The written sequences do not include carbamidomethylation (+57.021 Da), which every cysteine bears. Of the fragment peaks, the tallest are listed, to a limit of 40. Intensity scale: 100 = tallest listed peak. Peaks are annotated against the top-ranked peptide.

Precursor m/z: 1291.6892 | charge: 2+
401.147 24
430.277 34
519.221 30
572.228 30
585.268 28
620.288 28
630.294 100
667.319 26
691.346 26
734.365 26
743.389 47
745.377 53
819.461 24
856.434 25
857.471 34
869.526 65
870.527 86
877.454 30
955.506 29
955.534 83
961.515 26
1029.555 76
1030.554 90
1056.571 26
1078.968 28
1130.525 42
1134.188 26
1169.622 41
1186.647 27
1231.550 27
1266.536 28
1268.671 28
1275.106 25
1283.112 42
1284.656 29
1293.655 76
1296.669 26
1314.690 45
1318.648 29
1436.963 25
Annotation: 430.277 [y4]; 630.294 [b6]; 743.389 [b7]; 869.526 [y8]; 955.534 [b9]; 1029.555 [y9]; 1030.554 [y9 13C]; 1169.622 [b11]; 1296.669 [y12-18]; 1314.690 [y12]
Matches:
#1 LCDGAIILVDVVEGVCPQTLAALR - 90%
Modified residues: only the fixed ones
Mass error: +1.2 ppm
Cleavages seen: 8 of 23
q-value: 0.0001
Order taken from the database: L1-I6, L8-V9, D10-V11, E13-V15, P17-L20, A21-R24

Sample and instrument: Organism of origin: Adineta vaga. Recorded for this sample: material: whole animal soluble protein extract. Peptides were generated by digestion with trypsin. Instrument of acquisition: timsTOF Pro.